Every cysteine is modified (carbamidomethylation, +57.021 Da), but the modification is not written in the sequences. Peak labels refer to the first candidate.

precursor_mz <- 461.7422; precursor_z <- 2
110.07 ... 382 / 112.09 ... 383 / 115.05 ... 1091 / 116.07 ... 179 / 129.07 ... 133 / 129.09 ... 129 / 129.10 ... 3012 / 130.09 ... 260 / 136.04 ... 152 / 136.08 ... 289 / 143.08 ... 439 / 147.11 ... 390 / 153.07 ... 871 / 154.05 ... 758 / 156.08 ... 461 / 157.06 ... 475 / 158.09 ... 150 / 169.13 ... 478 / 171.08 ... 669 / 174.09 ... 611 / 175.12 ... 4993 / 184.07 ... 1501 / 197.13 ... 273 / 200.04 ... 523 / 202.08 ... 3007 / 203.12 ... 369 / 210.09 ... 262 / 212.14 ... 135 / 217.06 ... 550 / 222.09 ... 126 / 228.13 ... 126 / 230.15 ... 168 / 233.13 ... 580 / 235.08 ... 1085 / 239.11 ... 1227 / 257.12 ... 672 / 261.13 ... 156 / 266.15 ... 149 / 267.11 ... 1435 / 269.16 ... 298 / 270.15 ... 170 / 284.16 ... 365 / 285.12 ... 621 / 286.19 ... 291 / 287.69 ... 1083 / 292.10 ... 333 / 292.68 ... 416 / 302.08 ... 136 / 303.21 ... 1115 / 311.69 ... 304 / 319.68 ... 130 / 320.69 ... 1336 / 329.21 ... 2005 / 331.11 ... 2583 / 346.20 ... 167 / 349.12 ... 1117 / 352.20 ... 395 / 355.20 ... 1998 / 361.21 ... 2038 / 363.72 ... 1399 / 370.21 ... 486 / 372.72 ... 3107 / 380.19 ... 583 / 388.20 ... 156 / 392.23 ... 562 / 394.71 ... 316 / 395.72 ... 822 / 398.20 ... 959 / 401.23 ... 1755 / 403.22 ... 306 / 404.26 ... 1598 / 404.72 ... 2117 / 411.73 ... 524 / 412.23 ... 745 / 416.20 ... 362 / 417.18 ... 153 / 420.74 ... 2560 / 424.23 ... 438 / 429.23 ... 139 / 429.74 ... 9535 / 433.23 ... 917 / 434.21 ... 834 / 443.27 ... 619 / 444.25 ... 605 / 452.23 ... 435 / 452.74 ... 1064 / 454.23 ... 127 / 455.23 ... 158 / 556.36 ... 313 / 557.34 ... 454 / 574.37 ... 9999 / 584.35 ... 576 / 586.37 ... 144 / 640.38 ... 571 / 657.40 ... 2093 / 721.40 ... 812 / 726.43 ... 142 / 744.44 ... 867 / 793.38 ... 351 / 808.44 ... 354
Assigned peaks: 175.12 y1 | 303.21 y2 | 404.26 y3 | 574.37 y5 | 287.69 y5 2+ | 721.40 y6 | 361.21 y6 2+ | 808.44 y7 | 404.72 y7 2+ | 433.23 y8 2+ | 115.05 b2 | 202.08 b3 | 349.12 b4 | 158.09 y1-NH3 | 286.19 y2-NH3 | 443.27 y4-H2O | 444.25 y4-NH3 | 556.36 y5-H2O | 557.34 y5-NH3 | 657.40 y6-CH4SO | 329.21 y6-CH4SO 2+ | 352.20 y6-H2O 2+ | 744.44 y7-CH4SO | 372.72 y7-CH4SO 2+ | 395.72 y7-H2O 2+ | 401.23 y8-CH4SO 2+ | 424.23 y8-H2O 2+ | 184.07 b3-H2O | 285.12 b4-CH4SO | 331.11 b4-H2O | 398.20 b5-CH4SO | 455.23 b6-CH4SO | 174.09 a3 | 429.74 precursor-CH4SO 2+ | 452.74 precursor-H2O 2+ | 212.14 TK-H2O internal | 217.06 SM[Oxidation]-H2O internal | 230.15 TK internal | 233.13 M[Oxidation]L-CO internal | 235.08 SM[Oxidation] internal | 261.13 M[Oxidation]L internal | 292.10 GSM[Oxidation] internal | 112.09 immonium R-NH3
Suggested sequence: GGSM[Oxidation]LGTKR, probability 0.99
Mods: oxidation on M4
Formula: C36H67N13O13S
Precursor mass error: -0.4 ppm
Intensity explained: 68%
Cleavages seen: 7 of 8
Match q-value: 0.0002
Protein match: ATP-dependent 6-phosphofructokinase, liver type (PFKL, P17858)
Taxon: Homo sapiens
Observed mass: 921.470 Da
Stretches of unproven order: L5-G6

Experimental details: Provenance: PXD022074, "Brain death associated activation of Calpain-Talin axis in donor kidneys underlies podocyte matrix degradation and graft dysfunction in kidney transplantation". Origin (species): Homo sapiens. Sample details: run type: fraction series; material: kidney cortex biopsy, pooled; fraction: gel slice 09. The protease used was trypsin. The measurements were made on Q Exactive HF.